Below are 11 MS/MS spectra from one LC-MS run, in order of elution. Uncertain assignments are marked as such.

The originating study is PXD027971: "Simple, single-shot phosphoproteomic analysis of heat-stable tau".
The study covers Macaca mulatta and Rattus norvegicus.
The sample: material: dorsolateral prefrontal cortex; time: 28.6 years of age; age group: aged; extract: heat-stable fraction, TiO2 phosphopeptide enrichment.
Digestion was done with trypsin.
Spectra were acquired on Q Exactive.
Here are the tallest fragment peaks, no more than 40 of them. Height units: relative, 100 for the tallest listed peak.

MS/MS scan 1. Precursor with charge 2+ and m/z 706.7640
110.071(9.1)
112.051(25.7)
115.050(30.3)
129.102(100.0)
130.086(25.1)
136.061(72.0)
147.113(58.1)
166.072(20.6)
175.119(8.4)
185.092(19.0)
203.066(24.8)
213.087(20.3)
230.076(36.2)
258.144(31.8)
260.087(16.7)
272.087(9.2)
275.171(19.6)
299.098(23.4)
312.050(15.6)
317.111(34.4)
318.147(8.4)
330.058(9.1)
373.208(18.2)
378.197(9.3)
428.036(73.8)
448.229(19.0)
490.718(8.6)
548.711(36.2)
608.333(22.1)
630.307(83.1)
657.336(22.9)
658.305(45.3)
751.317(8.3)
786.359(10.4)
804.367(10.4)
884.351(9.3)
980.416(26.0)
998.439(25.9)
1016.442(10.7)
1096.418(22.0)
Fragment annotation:
ion	m/z
y1	147.11
y2	275.17
y5	630.31
y9	1096.42
y9 2+	548.71
b2	115.05
b3	230.08
b4	317.11
y1-H2O	129.10
y1-NH3	130.09
y2-NH3	258.14
y7-H3PO4	786.36
y9-H3PO4	998.44
b4-H2O	299.10
internal-SP	185.09
internal-DS	203.07
internal-PD	213.09
internal-GDS	260.09
Interpretation: GGDSPDSS(ph)PEEQK
Probability: 65%
Competing matches: GGDSPDS(ph)SPEEQK - 30%
These differ only in where the modification sits.

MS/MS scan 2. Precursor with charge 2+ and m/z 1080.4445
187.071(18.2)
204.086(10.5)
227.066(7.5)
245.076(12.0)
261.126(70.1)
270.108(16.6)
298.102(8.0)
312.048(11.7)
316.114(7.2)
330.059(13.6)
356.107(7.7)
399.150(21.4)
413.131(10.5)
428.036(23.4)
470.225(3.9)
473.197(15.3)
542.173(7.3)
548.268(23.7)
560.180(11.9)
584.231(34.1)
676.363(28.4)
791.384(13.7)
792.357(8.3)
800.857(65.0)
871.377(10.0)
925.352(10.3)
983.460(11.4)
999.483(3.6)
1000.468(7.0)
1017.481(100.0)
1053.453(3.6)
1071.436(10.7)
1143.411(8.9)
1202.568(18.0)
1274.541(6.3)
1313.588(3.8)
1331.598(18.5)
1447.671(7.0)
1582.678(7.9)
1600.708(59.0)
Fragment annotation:
ion	m/z
y5	548.27
y6	676.36
y7	791.38
y9	1017.48
y11	1202.57
y12	1331.60
y15	1600.71
y15 2+	800.86
b2	245.08
b5	560.18
b11	1143.41
y9-H2O	999.48
y9-NH3	1000.47
y12-H2O	1313.59
y15-H2O	1582.68
y15-NH3 2+	792.36
b2-H2O	227.07
b3-H2O	356.11
b4-H2O	413.13
b5-H2O	542.17
parent-H2O 2+	1071.44
internal-EG	187.07
internal-PGD	270.11
internal-EGE-H2O	298.10
internal-EGE	316.11
internal-EPGD	399.15
internal-PEDK	470.23
internal-PGDEGQ	584.23
Interpretation: EDEGEPGDEGQPEDKGSQEK
Probability: 90%
Competing matches: none

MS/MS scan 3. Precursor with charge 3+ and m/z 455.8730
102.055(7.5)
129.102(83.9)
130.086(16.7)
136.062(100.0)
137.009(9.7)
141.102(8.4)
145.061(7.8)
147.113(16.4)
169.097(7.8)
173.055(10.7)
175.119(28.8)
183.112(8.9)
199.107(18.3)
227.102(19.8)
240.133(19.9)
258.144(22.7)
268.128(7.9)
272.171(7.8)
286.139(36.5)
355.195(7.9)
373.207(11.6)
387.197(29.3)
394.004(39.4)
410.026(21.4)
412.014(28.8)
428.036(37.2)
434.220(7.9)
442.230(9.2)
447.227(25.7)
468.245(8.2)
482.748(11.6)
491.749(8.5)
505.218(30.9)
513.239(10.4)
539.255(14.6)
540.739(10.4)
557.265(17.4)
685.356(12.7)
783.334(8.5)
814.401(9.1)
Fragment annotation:
ion	m/z
y1	175.12
y3	387.20
y6	783.33
y8 2+	505.22
y9 2+	540.74
b2	173.06
b3	286.14
y5-H3PO4	557.27
y6-H3PO4	685.36
y7-H3PO4	814.40
y9-H3PO4 2+	491.75
b3-H2O	268.13
a2	145.06
a3	258.14
internal-PEK	355.20
E immonium	102.06
Interpretation: DGLAPEKTS(ph)PDR
Probability: 85%
Competing matches: DGLAPEKT(ph)SPDR - 10%
These differ only in where the modification sits.

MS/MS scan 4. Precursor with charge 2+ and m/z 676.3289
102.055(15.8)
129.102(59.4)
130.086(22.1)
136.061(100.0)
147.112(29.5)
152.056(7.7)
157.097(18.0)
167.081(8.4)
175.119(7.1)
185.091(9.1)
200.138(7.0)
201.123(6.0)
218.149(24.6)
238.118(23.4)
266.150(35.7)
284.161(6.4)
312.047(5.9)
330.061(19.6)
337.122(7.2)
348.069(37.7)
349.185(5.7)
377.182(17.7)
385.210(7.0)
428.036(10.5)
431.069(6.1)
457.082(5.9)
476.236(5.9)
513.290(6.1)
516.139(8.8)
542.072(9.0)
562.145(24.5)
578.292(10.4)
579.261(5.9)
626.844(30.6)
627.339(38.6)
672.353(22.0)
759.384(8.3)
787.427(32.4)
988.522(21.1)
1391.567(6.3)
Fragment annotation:
ion	m/z
y1	147.11
y2	218.15
y4	476.24
y6	672.35
y7	759.38
y9	988.52
y1-H2O	129.10
y1-NH3	130.09
y2-H2O	200.14
y2-NH3	201.12
b2-H3PO4	167.08
b3-H3PO4	266.15
parent-H3PO4 2+	627.34
internal-SPV	284.16
E immonium	102.06
Interpretation: S(ph)PVTKSPVEEAK
Probability: 95%
Competing matches: none

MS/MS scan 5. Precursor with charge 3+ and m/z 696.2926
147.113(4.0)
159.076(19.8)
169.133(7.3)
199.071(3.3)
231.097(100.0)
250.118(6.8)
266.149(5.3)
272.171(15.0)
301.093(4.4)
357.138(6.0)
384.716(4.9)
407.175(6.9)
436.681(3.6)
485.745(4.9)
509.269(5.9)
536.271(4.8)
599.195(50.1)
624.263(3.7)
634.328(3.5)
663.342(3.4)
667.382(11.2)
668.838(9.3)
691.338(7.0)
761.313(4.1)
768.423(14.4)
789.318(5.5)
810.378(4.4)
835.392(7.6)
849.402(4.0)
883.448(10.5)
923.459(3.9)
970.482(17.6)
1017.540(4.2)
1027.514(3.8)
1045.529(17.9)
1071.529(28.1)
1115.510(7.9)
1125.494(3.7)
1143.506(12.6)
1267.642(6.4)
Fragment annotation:
ion	m/z
y1	147.11
y6	667.38
y7	768.42
y7 2+	384.72
y8	883.45
y9	970.48
y9 2+	485.75
y10	1071.53
y10 2+	536.27
y12	1267.64
y12 2+	634.33
b2	159.08
y13-H3PO4 2+	668.84
b4-H3PO4	357.14
Interpretation: SAES(ph)PTS(ph)PVTSDTGSTFKK
Probability: 95%
Competing matches: none

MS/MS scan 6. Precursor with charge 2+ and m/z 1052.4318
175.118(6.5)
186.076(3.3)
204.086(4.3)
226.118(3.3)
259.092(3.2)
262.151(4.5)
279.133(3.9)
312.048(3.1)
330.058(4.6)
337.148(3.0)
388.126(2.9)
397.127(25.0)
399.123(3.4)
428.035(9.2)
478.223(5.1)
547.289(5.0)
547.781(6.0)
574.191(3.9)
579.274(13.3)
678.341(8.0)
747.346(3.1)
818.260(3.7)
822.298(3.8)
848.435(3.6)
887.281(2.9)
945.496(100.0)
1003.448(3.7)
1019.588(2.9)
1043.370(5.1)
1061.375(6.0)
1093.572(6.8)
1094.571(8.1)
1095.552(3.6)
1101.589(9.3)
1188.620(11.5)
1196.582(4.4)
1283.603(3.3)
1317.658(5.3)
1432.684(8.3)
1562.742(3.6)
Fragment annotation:
ion	m/z
y1	175.12
y2	262.15
y4	478.22
y5	579.27
y6	678.34
y8	848.44
y9	945.50
y11	1101.59
y12	1188.62
y13	1317.66
y14	1432.68
b4-H3PO4	388.13
b6-H3PO4	574.19
b8-H3PO4	818.26
b11-H3PO4	1061.38
parent-H3PO4 2+	1003.45
Interpretation: C(cam)TGS(ph)GEDESGVPGLVTSESR
Probability: 75%
Competing matches: C(cam)T(ph)GSGEDESGVPGLVTSESR - 25%
These differ only in where the modification sits.

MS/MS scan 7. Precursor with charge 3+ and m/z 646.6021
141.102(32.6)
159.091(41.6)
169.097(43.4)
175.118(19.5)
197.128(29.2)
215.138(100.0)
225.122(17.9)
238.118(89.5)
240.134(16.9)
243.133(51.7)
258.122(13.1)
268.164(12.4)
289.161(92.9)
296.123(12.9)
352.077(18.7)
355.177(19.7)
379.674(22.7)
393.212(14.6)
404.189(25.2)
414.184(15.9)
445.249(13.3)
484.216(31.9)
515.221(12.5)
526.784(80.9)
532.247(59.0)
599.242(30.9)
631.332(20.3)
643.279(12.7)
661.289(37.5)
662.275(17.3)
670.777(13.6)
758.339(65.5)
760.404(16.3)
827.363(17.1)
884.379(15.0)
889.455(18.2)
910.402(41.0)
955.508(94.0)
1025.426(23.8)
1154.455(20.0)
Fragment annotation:
ion	m/z
y1	175.12
y2	289.16
y3	404.19
y4	532.25
y5	661.29
y6	758.34
y6 2+	379.67
b2	243.13
y4-NH3	515.22
y5-H2O	643.28
y7-H3PO4	827.36
y7-H3PO4 2+	414.18
b2-H2O	225.12
b4-H2O	393.21
a2	215.14
internal-AP-CO	141.10
internal-AP	169.10
internal-APA	240.13
internal-AW	258.12
internal-PAW	355.18
internal-PAWE	484.22
internal-PAWED	599.24
W immonium	159.09
Interpretation: ELAPAWEDTS(ph)PEQDNR
Probability: 98%
Competing matches: none

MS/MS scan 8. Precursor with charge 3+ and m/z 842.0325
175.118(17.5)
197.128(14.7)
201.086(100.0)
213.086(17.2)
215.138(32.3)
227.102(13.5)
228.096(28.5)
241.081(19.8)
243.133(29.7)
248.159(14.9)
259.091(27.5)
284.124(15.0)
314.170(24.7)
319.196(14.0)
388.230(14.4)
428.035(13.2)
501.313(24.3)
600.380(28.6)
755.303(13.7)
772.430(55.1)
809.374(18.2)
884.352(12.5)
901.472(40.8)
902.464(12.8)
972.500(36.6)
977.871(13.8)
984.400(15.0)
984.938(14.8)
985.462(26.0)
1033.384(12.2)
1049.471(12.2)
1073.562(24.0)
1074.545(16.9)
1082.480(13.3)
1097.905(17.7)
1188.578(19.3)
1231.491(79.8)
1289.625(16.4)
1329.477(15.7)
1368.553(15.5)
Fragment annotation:
ion	m/z
y1	175.12
y4	388.23
y5	501.31
y6	600.38
y8	772.43
y9	901.47
y10	972.50
y11	1073.56
y12	1188.58
y13	1289.63
y20 2+	1049.47
b3-H3PO4	228.10
parent-H3PO4 3+	809.37
Interpretation: S(ph)ASTESGFHNHTDTAEGDVLAAAR
Probability: 35%
Competing matches: S(ph)ASTESGFHNHTDTAEGDVIAAAR - 35%; SAS(ph)TESGFHNHTDTAEGDVLAAAR - 20%; SAST(ph)ESGFHNHTDTAEGDVLAAAR - 5%

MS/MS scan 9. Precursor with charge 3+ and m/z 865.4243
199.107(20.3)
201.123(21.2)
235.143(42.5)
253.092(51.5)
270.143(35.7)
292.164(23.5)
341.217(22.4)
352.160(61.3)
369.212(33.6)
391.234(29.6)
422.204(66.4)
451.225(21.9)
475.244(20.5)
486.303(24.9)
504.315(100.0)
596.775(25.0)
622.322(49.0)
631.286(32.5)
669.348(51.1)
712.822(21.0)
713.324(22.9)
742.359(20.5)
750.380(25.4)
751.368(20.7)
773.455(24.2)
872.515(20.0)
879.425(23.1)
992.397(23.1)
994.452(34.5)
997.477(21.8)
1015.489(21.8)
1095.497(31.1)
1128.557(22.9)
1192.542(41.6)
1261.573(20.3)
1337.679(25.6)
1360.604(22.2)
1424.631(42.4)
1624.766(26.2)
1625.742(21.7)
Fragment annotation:
ion	m/z
y3	422.20
y5	622.32
y6	750.38
y7	879.43
y8	994.45
y9	1095.50
y10	1192.54
y10 2+	596.78
b3	391.23
b4	504.32
b7	773.46
b8	872.52
y10-CH4SO	1128.56
y11-H3PO4	1261.57
y11-H3PO4 2+	631.29
y12-H3PO4	1424.63
y12-H3PO4 2+	712.82
y14-H3PO4	1624.77
b4-H2O	486.30
a2	235.14
internal-PT	199.11
internal-SL	201.12
internal-PTA	270.14
internal-YK	292.16
internal-PTAV	369.21
y12-H3PO4 2+ M+1	713.32
Interpretation: VYKLPTAVSLYS(ph)PTDEQSIM(ox)QK
Probability: 99%
Competing matches: none

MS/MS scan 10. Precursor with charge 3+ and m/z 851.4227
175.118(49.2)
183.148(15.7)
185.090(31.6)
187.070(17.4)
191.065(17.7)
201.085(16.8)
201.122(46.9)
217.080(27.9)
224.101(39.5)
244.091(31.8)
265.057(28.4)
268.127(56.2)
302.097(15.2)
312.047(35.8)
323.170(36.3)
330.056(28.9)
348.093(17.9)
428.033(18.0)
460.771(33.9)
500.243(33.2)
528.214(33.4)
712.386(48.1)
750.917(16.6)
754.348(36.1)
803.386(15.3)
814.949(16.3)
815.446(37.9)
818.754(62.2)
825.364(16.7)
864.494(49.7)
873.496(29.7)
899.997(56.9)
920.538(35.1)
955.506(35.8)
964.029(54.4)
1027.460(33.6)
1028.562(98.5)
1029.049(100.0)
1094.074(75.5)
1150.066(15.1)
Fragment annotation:
ion	m/z
y1	175.12
y9	920.54
y9 2+	460.77
y15 2+	750.92
y16 2+	814.95
y17 2+	864.49
y18 2+	900.00
y19 2+	964.03
y20 2+	1028.56
y21 2+	1094.07
b2	265.06
y19-NH3 2+	955.51
b3-H3PO4	268.13
b3-H2O	348.09
b5-H3PO4	528.21
parent-H3PO4 3+	818.75
Interpretation: S(ph)PTMEQAVQTASAHLPAPAPVGRR
Probability: 65%
Competing matches: SPT(ph)MEQAVQTASAHLPAPAPVGRR - 20%
These differ only in where the modification sits.

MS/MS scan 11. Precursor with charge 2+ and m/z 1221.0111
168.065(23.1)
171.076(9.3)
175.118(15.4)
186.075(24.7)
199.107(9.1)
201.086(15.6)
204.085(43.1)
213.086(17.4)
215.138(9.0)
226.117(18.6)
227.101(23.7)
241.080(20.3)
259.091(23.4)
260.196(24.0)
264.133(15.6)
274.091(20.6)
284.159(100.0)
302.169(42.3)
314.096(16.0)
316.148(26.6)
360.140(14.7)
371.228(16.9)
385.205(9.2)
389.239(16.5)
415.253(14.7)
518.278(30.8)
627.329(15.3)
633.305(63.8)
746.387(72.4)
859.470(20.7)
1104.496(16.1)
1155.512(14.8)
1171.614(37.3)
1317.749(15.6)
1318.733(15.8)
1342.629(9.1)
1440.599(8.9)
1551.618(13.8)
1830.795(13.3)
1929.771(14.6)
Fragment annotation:
ion	m/z
y2	260.20
y3	389.24
y4	518.28
y5	633.31
y6	746.39
y7	859.47
y9	1155.51
b3	302.17
b4	415.25
y3-H2O	371.23
y12-H3PO4	1440.60
b2-H2O	171.08
b3-H2O	284.16
b6-H2O	627.33
internal-IT	215.14
internal-EE-H2O	241.08
internal-EE	259.09
internal-TEE	360.14
Interpretation: TSLITEEEDS(ph)TS(ph)EILDEELK
Probability: 55%
Competing matches: TSLITEEEDST(ph)S(ph)EILDEELK - 20%; TSLITEEEDS(ph)T(ph)SEILDEELK - 10%; TSLIT(ph)EEEDSTS(ph)EILDEELK - 10%
These differ only in where the modification sits.